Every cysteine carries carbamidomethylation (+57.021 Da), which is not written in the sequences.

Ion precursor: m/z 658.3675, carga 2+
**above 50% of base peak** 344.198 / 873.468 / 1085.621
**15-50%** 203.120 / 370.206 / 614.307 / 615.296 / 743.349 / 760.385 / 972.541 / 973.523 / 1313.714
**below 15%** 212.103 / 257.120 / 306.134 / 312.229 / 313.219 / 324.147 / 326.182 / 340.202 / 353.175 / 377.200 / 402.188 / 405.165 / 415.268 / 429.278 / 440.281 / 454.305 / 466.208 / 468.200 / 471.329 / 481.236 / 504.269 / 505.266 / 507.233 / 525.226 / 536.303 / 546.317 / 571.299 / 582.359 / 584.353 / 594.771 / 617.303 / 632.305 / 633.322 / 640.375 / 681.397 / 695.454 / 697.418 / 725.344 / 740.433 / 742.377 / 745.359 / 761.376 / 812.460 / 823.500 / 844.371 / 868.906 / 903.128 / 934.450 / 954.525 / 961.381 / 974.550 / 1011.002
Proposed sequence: MVLVLQQLEDK
Estimated probability: 99%
Mods: none; Elemental formula: C58H102N14O18S; Precursor mass error: -1.0 ppm; Matched intensity: 50%; Bond coverage: 5 of 10; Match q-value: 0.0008; Protein match: Glutathione S-transferase theta-2 (Gstt2, Q61133); Measured neutral mass: 1314.720 Da
Ion assignments:
203.120  a2
312.229  int VLV
344.198  b3
370.206  int LQQ
454.305  int LVLQ
504.269  y4
614.307  y5-H2O
615.296  y5-NH3
742.377  y6-H2O
743.349  y6-NH3
760.385  y6
812.460  b7
873.468  y7
954.525  y8-H2O
972.541  y8
1085.621  y9

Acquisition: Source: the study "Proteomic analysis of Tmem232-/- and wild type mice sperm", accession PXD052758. The material is from Mus musculus. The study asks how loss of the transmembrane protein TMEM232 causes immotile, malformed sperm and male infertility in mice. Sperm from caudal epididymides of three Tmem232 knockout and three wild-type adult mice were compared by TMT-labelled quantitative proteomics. Recorded for this sample: material: sperm from caudal epididymis; time: 8 weeks old; multiplexed genotypes: Tmem232 knockout and wild type. Enzyme used for proteolysis: trypsin. Spectra were acquired on timsTOF Pro. The peak lists were processed by MaxQuant, which moves fragments of known charge to their 1+ m/z.